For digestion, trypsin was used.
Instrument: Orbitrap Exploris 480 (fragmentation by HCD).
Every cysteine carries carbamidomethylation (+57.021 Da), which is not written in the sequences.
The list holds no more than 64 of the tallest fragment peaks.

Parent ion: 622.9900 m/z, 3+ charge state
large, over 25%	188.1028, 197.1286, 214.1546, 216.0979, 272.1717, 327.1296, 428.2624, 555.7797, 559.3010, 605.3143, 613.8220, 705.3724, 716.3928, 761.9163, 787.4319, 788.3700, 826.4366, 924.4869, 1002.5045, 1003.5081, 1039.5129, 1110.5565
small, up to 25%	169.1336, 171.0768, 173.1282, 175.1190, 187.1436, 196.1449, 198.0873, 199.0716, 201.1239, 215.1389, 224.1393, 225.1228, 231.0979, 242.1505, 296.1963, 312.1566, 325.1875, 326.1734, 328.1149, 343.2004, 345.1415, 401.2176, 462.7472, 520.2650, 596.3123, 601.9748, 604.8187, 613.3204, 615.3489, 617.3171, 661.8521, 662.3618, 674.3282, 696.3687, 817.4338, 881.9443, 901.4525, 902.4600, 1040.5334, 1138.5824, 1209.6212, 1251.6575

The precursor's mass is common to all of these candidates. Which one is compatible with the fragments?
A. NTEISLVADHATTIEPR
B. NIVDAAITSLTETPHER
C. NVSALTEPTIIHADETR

Option: A; peptide: NTEISLVADHATTIEPR.

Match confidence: 99%
Assignments: int. IS-28 = 173.13, y1 = 175.12, int. TI-28 = 187.14, a2 = 188.10, int. TI-18 = 197.13, b2-18 = 198.09, b2-17 = 199.07, int. IS = 201.12, int. TI = 215.14, b2 = 216.10, int. TE = 231.10, y2 = 272.17, b3-18 = 327.13, b3-17 = 328.11, b3 = 345.14, y3 = 401.22, y8(2+) = 462.75, y9(2+) = 520.27, y10(2+) = 555.78, y11-18(2+) = 596.31, y11(2+) = 605.31, y5 = 615.35, precursor-17(3+) = 617.32, y12(2+) = 661.85, y13-18(2+) = 696.37, y13(2+) = 705.37, y6 = 716.39, y14(2+) = 761.92, y7 = 787.43, y15-18(2+) = 817.43, y15(2+) = 826.44, y8 = 924.49, y9 = 1039.51, y10 = 1110.56, y11 = 1209.62